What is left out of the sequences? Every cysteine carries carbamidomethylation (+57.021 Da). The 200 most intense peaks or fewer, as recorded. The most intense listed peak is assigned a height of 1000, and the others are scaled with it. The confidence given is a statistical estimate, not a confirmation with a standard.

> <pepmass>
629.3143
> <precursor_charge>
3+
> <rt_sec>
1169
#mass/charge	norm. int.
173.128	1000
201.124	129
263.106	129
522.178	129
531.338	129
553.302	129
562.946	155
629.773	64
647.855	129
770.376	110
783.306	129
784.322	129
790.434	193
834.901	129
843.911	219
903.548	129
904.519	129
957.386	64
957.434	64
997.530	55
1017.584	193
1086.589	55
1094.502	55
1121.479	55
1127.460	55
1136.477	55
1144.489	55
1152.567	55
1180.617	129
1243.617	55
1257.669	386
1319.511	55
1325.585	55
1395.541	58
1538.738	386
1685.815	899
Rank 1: SLFDENYNLASTQQKK
Match confidence: 90%
Competing matches: nothing close
Modified residues: none | Calculated mass: 1884.9218 Da | Error: -0.4 ppm | Bond coverage: 5 of 15 | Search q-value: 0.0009 | Order taken from the database: S1-L2, D4-N6, N8-L9, A10-K16
Ion assignments: 173.128 is a2 | 201.124 is b2 | 790.434 is y7 | 834.901 is y14-NH3^2+ | 1017.584 is y9 | 1180.617 is y10 | 1538.738 is y13 | 1685.815 is y14

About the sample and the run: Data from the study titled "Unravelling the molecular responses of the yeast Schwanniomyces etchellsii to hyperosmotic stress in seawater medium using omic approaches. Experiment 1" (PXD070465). Sample conditions: organism: Schwanniomyces etchellsii; strain: CECT 11406; material: yeast cells. The digesting enzyme was trypsin. MS/MS acquired on TripleTOF 6600+.